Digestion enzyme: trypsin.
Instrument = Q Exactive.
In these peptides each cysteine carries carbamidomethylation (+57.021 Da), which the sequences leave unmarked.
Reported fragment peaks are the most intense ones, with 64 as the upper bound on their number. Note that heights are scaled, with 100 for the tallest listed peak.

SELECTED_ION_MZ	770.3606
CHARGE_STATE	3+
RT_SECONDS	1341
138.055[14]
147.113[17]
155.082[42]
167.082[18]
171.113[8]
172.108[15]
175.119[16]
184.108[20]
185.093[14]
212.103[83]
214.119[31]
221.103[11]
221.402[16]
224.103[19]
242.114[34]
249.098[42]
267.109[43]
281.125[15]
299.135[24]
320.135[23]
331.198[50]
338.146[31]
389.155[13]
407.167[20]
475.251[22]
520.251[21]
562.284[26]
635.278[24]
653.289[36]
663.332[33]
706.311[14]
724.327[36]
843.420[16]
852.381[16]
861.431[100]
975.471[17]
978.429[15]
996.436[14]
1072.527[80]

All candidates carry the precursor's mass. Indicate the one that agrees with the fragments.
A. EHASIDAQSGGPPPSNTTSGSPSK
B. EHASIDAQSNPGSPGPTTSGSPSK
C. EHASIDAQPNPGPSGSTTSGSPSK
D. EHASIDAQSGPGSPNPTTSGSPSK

Final answer: D, EHASIDAQSGPGSPNPTTSGSPSK.

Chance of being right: 0.99
Assigned peaks: y(1) at 147.113 | int. GP at 155.082 | int. SP-18 at 167.082 | int. PN-28 at 184.108 | int. SP at 185.093 | int. PN at 212.103 | int. SGP-18 at 224.103 | int. SGP at 242.114 | b(2)-18 at 249.098 | b(2) at 267.109 | int. SPN-18 at 281.125 | int. SPN at 299.135 | b(3)-18 at 320.135 | y(3) at 331.198 | b(3) at 338.146 | b(4)-18 at 407.167 | y(5) at 475.251 | b(5)-18 at 520.251 | y(6) at 562.284 | b(6)-18 at 635.278 | b(6) at 653.289 | y(7) at 663.332 | b(7)-18 at 706.311 | b(7) at 724.327 | y(9)-18 at 843.420 | b(8) at 852.381 | y(9) at 861.431 | y(10) at 975.471 | b(10)-18 at 978.429 | b(10) at 996.436 | y(11) at 1072.527